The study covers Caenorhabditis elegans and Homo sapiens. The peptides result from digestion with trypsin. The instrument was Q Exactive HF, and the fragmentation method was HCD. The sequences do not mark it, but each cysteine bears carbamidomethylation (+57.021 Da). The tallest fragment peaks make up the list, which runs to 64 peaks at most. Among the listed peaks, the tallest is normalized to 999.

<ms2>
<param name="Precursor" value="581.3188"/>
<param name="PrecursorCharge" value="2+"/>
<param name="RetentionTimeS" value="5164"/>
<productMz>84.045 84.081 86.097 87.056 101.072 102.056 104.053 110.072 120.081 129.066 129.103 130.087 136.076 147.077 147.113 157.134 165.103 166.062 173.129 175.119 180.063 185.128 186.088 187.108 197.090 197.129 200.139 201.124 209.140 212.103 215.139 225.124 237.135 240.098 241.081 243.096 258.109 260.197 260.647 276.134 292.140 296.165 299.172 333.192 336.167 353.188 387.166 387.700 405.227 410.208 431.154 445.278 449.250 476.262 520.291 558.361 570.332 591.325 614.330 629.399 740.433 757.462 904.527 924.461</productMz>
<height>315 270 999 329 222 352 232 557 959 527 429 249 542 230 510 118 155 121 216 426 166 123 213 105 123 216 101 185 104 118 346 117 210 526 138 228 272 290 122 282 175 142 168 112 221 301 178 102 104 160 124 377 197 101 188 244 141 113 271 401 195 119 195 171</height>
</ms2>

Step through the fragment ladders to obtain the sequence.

Given a precursor m/z of 581.3188 and a charge of 2+, the neutral mass equals 1160.623 Da.

y ions read from the C-terminal end; the starting point is water plus a proton (19.018):
y1 147.113: +128.095 = K
y2 260.197: +113.084 = L/I
y4 445.278: +185.081 = a gap that fits A + N, or G + Q (order open)
y5 558.361: +113.083 = L/I
y6 629.399: +71.038 = A
y7 757.462: +128.063 = Q
y8 904.527: +147.065 = F
Step from the last y ion to MH+: 257.10 = a gap that fits A + W, or C(+57.02) + P, or E + Q (order open)

That gives [gap 257.10]FQAL[gap 185.081]LK; these steps do not settle the rest. L is written for L/I.

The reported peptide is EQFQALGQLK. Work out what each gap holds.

257.10 Da is EQ, whose residues add up to 257.101.
185.081 Da is GQ, whose residues add up to 185.080.
Calculated mass 1160.619 Da; observed 1160.623 Da.

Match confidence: 99%
Fragment ions:
- y1, 147.113
- y2, 260.197
- y4, 445.278
- y5, 558.361
- y6, 629.399
- y7, 757.462
- y8, 904.527
- b2, 258.109
- y1-H2O, 129.103
- y1-NH3, 130.087
- y7-NH3, 740.433
- b2-H2O, 240.098
- b2-NH3, 241.081
- b3-H2O, 387.166
- a1, 102.056
- internal LGQ, 299.172
- immonium E-H2O, 84.045
- immonium K-NH3, 84.081
- immonium L/I, 86.097
- immonium Q, 101.072
- immonium F, 120.081